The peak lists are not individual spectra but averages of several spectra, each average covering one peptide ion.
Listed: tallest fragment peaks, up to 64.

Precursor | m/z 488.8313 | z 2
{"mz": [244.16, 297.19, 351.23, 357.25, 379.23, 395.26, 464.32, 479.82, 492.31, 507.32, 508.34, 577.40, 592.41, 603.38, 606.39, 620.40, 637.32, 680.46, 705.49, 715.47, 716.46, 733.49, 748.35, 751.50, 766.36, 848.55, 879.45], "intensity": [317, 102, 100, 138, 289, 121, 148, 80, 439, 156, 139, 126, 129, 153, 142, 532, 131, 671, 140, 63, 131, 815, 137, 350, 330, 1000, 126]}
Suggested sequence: KPAPLILPK
P(correct): 0.99
PTMs: none | Bond coverage: 6 of 8 | Order not shown by the fragments: P4-L5, P8-K9
Peak assignments: y2 244.16; y3 357.25; y6 680.46; y7 751.50; y8 848.55; b3 297.19; b5 507.32; b6 620.40; b7 733.49; b6-NH3 603.38; b7-H2O 715.47; b7-NH3 716.46; a6 592.41; a7 705.49; precursor-H2O^2 479.82; int. PAPL 379.23; int. APLI 395.26; int. PAPLI 492.31

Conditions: Organism of origin: Zea mays. Fragmentation: CID.